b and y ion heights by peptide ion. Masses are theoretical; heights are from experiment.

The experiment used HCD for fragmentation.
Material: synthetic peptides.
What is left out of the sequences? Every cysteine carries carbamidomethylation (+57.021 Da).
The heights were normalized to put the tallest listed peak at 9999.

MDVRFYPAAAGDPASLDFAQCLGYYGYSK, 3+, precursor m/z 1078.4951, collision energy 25
{147.11, 651}(y1) {234.14, 3152}(y2) {247.07, 200}(b2) {397.21, 1203}(y3) {454.23, 5419}(y4)
{455.22, 1128}(b7++) {490.74, 435}(b8++) {502.24, 389}(b4) {526.26, 1313}(b9++) {561.77, 564}(b10++)
{617.29, 5063}(y5) {619.78, 320}(y10++) {647.80, 694}(b12++) {649.31, 569}(b5) {696.32, 1091}(b13++)
{731.84, 969}(b14++) {775.36, 372}(b15++) {780.36, 2136}(y6) {812.38, 5180}(b6) {831.90, 446}(b16++)
{837.38, 6967}(y7) {889.41, 935}(b17++) {909.43, 282}(b7) {950.46, 3579}(y8) {962.95, 794}(b18++)
{970.45, 2624}(y17++) {980.47, 2456}(b8) {998.47, 629}(b19++) {1051.50, 2988}(b9) {1062.50, 433}(b20++)
{1110.49, 4909}(y9) {1122.54, 2925}(b10) {1142.51, 355}(b21++) {1179.56, 1024}(b11) {1227.56, 227}(b23++)
{1238.55, 2912}(y10) {1294.59, 9999}(b12) {1309.59, 4113}(y11) {1390.63, 233}(b25++) {1456.66, 2191}(y12)
{1462.68, 1254}(b14) {1549.71, 320}(b15) {1571.68, 2912}(y13) {1662.79, 368}(b16) {1684.77, 928}(y14)
{1771.80, 767}(y15) {1777.82, 604}(b17) {1939.89, 303}(y17)

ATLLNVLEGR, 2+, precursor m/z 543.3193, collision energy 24
{173.09, 1675}(b2) {175.12, 114}(y1) {232.14, 1390}(y2) {286.18, 2311}(b3) {344.19, 138}(y6++)
{361.18, 1910}(y3) {399.26, 1341}(b4) {400.73, 383}(y7++) {457.28, 2110}(y8++) {474.27, 5400}(y4)
{507.80, 570}(y9++) {513.30, 471}(b5) {573.34, 2512}(y5) {612.37, 873}(b6) {687.38, 9999}(y6)
{725.46, 230}(b7) {800.46, 5478}(y7) {854.50, 125}(b8) {911.52, 28}(b9) {913.55, 2646}(y8)
{1014.59, 95}(y9)

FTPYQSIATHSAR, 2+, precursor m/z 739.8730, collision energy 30
{175.12, 718}(y1) {249.12, 632}(b2) {333.19, 248}(y3) {470.25, 668}(y4) {485.76, 828}(y9++)
{567.29, 667}(y10++) {571.29, 1313}(y5) {615.81, 9999}(y11++) {642.33, 2700}(y6) {666.34, 874}(y12++)
{755.42, 1407}(y7) {842.45, 4106}(y8) {970.51, 3078}(y9) {1133.57, 1332}(y10) {1230.62, 3132}(y11)

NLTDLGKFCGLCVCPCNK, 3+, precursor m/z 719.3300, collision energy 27
{147.11, 129}(y1) {228.13, 3054}(b2) {261.16, 393}(y2) {329.18, 477}(b3) {339.64, 123}(y5++)
{389.17, 123}(y6++) {421.19, 131}(y3) {444.21, 407}(b4) {469.19, 346}(y7++) {518.24, 2893}(y4)
{553.77, 86}(b10++) {557.29, 265}(b5) {678.27, 2087}(y5) {690.33, 105}(b12++) {771.84, 331}(y12++)
{777.34, 1328}(y6) {800.35, 2219}(y13++) {856.89, 1970}(y14++) {914.40, 3198}(y15++) {937.37, 1920}(y7)
{964.93, 9999}(y16++) {1021.47, 155}(y17++) {1106.53, 373}(b10) {1107.47, 547}(y9) {1219.61, 135}(b11)
{1267.51, 431}(y10) {1414.57, 455}(y11)

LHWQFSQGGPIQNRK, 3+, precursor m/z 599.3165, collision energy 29
{147.11, 1152}(y1) {251.15, 5590}(b2) {378.23, 2082}(y6++) {406.74, 512}(y7++) {417.26, 377}(y3)
{435.25, 875}(y8++) {437.23, 1407}(b3) {492.74, 412}(b8++) {545.32, 1684}(y4) {565.29, 995}(b4)
{616.33, 514}(y11++) {680.36, 1717}(y12++) {712.36, 327}(b5) {755.45, 1705}(y6) {773.40, 9999}(y13++)
{799.39, 337}(b6) {812.47, 922}(y7) {869.50, 2578}(y8) {997.55, 322}(y9) {1084.59, 482}(y10)
{1231.65, 328}(y11)

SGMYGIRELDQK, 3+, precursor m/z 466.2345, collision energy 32
{145.06, 3515}(b2) {147.11, 3786}(y1) {275.17, 5678}(y2) {276.10, 1094}(b3) {390.20, 838}(y3)
{451.26, 321}(y7++) {479.77, 4702}(y8++) {503.28, 499}(y4) {561.30, 9999}(y9++) {626.82, 3239}(y10++)
{632.33, 398}(y5) {655.33, 4775}(y11++) {788.43, 495}(y6) {901.51, 260}(y7) {958.53, 1468}(y8)
{1121.59, 948}(y9)

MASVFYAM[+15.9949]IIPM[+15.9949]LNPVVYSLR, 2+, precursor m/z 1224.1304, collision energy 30
{175.12, 638}(y1) {203.08, 186}(b2) {288.20, 214}(y2) {290.12, 260}(b3) {375.24, 657}(y3)
{536.25, 236}(b5) {538.30, 1858}(y4) {637.37, 1003}(y5) {770.35, 355}(b7) {833.49, 2372}(y7)
{917.39, 1101}(b8) {947.53, 944}(y8) {1030.47, 810}(b9) {1060.61, 306}(y9) {1304.70, 9999}(y11)
{1417.79, 2627}(y12) {1530.87, 825}(y13)